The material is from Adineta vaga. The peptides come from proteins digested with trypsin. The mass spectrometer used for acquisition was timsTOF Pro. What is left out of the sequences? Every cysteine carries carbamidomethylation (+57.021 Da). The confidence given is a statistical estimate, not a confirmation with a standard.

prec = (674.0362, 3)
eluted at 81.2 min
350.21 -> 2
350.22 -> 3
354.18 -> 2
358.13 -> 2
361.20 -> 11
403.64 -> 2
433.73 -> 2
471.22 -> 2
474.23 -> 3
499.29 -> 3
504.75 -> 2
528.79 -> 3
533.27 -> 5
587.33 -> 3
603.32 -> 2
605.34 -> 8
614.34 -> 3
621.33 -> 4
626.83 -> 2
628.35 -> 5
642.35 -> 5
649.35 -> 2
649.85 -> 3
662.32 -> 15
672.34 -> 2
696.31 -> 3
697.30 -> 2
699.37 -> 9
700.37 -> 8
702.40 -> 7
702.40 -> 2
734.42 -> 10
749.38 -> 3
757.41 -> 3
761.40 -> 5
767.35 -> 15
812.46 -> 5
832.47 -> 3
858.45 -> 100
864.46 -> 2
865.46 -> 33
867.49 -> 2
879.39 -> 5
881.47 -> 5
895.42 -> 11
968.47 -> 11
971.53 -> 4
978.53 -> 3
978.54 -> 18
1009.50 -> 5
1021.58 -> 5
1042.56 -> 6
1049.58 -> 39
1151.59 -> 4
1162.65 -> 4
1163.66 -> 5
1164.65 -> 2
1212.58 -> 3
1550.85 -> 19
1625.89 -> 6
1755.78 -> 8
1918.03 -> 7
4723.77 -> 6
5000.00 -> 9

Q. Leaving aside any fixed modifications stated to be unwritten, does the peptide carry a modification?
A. No, none.

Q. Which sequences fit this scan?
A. LHVPASPYIALPVSVDWR
Posterior probability: 99%

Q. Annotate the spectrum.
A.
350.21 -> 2 unassigned
350.22 -> 3 b3
354.18 -> 2 unassigned
358.13 -> 2 unassigned
361.20 -> 11 y2
403.64 -> 2 unassigned
433.73 -> 2 unassigned
471.22 -> 2 unassigned
474.23 -> 3 unassigned
499.29 -> 3 unassigned
504.75 -> 2 unassigned
528.79 -> 3 unassigned
533.27 -> 5 unassigned
587.33 -> 3 b6-H2O
603.32 -> 2 unassigned
605.34 -> 8 b6
614.34 -> 3 unassigned
621.33 -> 4 unassigned
626.83 -> 2 unassigned
628.35 -> 5 unassigned
642.35 -> 5 unassigned
649.35 -> 2 unassigned
649.85 -> 3 unassigned
662.32 -> 15 y5
672.34 -> 2 unassigned
696.31 -> 3 unassigned
697.30 -> 2 unassigned
699.37 -> 9 y12-H2O²⁺
700.37 -> 8 unassigned
702.40 -> 7 b7
702.40 -> 2 unassigned
734.42 -> 10 unassigned
749.38 -> 3 unassigned
757.41 -> 3 unassigned
761.40 -> 5 y6
767.35 -> 15 unassigned
812.46 -> 5 unassigned
832.47 -> 3 unassigned
858.45 -> 100 y7
864.46 -> 2 unassigned
865.46 -> 33 b8
867.49 -> 2 unassigned
879.39 -> 5 unassigned
881.47 -> 5 unassigned
895.42 -> 11 unassigned
968.47 -> 11 unassigned
971.53 -> 4 y8
978.53 -> 3 unassigned
978.54 -> 18 b9
1009.50 -> 5 unassigned
1021.58 -> 5 a10
1042.56 -> 6 y9
1049.58 -> 39 b10
1151.59 -> 4 unassigned
1162.65 -> 4 b11
1163.66 -> 5 b11 iso1
1164.65 -> 2 unassigned
1212.58 -> 3 unassigned
1550.85 -> 19 unassigned
1625.89 -> 6 unassigned
1755.78 -> 8 unassigned
1918.03 -> 7 unassigned
4723.77 -> 6 unassigned
5000.00 -> 9 unassigned

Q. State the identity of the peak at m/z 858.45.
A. The peak at m/z 858.45 belongs to y7, i.e. the last 7 residues (PVSVDWR), charge 1+.